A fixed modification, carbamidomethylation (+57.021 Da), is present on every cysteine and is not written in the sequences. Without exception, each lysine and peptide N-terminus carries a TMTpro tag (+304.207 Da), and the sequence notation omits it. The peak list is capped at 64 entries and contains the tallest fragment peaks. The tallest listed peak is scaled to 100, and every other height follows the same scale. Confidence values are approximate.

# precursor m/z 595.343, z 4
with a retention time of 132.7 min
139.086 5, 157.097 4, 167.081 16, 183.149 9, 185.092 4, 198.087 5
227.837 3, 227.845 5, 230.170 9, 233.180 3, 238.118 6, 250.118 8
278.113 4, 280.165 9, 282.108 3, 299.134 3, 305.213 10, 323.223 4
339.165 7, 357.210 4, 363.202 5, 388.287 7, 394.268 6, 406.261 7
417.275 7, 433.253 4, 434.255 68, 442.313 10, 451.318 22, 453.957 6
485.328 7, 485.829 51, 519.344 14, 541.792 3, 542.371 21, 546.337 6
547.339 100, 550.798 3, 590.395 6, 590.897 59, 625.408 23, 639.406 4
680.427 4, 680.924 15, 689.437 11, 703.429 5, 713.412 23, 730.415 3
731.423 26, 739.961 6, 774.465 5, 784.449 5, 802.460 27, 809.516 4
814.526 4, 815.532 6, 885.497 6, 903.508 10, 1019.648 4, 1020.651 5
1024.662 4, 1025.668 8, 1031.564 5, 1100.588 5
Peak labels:
| m/z | ion |
|---|---|
| 451.32 | y1 +K |
| 442.31 | y2++ +K |
| 485.83 | y3++ +S |
| 542.37 | y4++ +I |
| 590.90 | y5++ +P |
| 394.27 | y5+++ |
| 434.26 | b1 +E |
| 547.34 | b2 +I |
| 731.42 | b4 +PS |
| 802.46 | b5 +A |
| 903.51 | b6 +T |
| 1031.56 | b7 +Q |
| 625.41 | y6-H3PO4++ |
| 689.44 | y7-H3PO4++ |
| 739.96 | y8-H3PO4++ |
| 713.41 | b4-H2O |
| 784.45 | b5-H2O |
| 885.50 | b6-H2O |
| 1100.59 | b8-H3PO4 |
| 406.26 | a1 |
| 519.34 | a2 |
| 703.43 | a4 |
| 774.47 | a5 |
| 157.10 | internal PS-CO |
| 167.08 | internal PS-H2O |
| 185.09 | internal PS |
| 305.21 | intact tag |
Match: EIPSATQS(ph)PISKK
Conf.: high
Not ruled out: none
Bonds covered: 11 of 12 | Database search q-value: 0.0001 | Source protein: Myb-binding protein 1A (MYBBP1A, Q9BQG0) | Stretches of unproven order: P3-S4

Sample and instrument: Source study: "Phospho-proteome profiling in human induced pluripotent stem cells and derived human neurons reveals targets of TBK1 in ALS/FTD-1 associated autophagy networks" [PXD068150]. This one is from Homo sapiens. Cell pellets lysed in guanidine HCl, reduced, alkylated, LysC/trypsin digested, TMTpro 18-plex labelled and pooled; TiO2 phosphopeptide enrichment with flow-through kept; high-pH reversed-phase fractionation; Orbitrap LC-MS/MS with HCD MS2. Sample conditions: method: TMTpro 18-plex, Orbitrap HCD MS2. Peptides were generated by digestion with trypsin. Fragmentation technique: HCD.